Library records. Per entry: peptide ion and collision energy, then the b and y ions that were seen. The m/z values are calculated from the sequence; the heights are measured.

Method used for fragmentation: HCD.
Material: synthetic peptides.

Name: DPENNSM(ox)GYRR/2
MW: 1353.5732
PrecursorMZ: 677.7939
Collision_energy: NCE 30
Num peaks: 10
175.119 2 y1
213.087 1 b2
342.130 1 b3
450.211 1 y7 2+
456.173 1 b4
507.233 3 y8 2+
570.215 1 b5
571.754 2 y9 2+
620.280 100 y10 2+
1180.469 1 b10

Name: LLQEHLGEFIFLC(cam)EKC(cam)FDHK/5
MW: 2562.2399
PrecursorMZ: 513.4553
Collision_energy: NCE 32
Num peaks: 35
142.589 1 y2 2+
147.113 20 y1
227.175 27 b2
284.172 84 y2
355.234 2 b3
375.160 2 y8 3+
396.224 1 b7 2+
399.199 7 y3
412.855 4 y9 3+
417.700 1 y6 2+
460.745 21 b8 2+
461.878 5 y10 3+
482.221 2 y7 2+
484.277 1 b4
534.280 15 b9 2+
546.267 9 y4
562.237 84 y8 2+
618.779 76 y9 2+
621.336 13 b5
692.313 100 y10 2+
706.298 23 y5
720.898 2 b12 2+
734.420 13 b6
748.855 10 y11 2+
791.441 8 b7
822.389 2 y12 2+
834.393 18 y6
915.421 2 y14 2+
920.484 81 b8
963.435 16 y7
971.963 1 y15 2+
1067.552 51 b9
1123.466 18 y8
1180.636 8 b10
1236.550 2 y9

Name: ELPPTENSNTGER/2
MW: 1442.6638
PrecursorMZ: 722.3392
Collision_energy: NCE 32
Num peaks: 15
175.119 2 y1
243.134 2 b2
304.162 1 y2
361.183 1 y3
462.231 1 y4
504.223 1 y9 2+
552.749 13 y10 2+
576.274 1 y5
601.276 100 y11 2+
663.306 1 y6
777.349 3 y7
906.391 3 y8
1007.439 4 y9
1104.492 13 y10
1201.544 5 y11

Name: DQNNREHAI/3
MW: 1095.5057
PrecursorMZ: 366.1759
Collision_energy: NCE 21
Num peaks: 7
132.102 12 y1
203.139 8 y2
244.093 15 b2
370.196 16 y6 2+
427.217 100 y7 2+
447.694 6 b7 2+
491.247 13 y8 2+

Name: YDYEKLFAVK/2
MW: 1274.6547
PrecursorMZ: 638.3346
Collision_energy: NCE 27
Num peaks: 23
147.113 44 y1
246.181 17 y2
279.098 41 b2
317.218 12 y3
353.237 1 y6 2+
417.758 1 y7 2+
442.161 12 b3
464.287 16 y4
499.289 100 y8 2+
515.748 2 b8 2+
556.803 54 y9 2+
565.282 2 b9 2+
571.203 10 b4
577.371 21 y5
699.298 4 b5
705.466 34 y6
812.383 9 b6
834.508 28 y7
959.451 8 b7
997.572 35 y8
1030.488 22 b8
1112.599 16 y9
1129.556 21 b9

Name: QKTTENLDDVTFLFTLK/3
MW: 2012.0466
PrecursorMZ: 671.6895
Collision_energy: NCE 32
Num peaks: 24
147.113 16 y1
257.161 5 b2
260.197 13 y2
351.674 2 b6 2+
358.208 5 b3
361.245 27 y3
408.217 4 b7 2+
435.260 3 y7 2+
465.730 3 b8 2+
508.313 37 y4
523.243 15 b9 2+
588.299 3 b5
621.397 40 y5
702.342 16 b6
753.378 2 b13 2+
768.465 51 y6
815.426 3 b7
869.513 100 y7
930.453 3 b8
968.582 15 y8
1045.480 27 b9
1083.609 24 y9
1144.548 3 b10
1198.635 21 y10

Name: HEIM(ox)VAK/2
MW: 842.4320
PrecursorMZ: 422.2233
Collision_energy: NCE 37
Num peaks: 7
147.113 100 y1
218.150 35 y2
264.118 35 b4 2+
267.109 67 b2
380.193 86 b3
527.228 61 b4
626.297 9 b5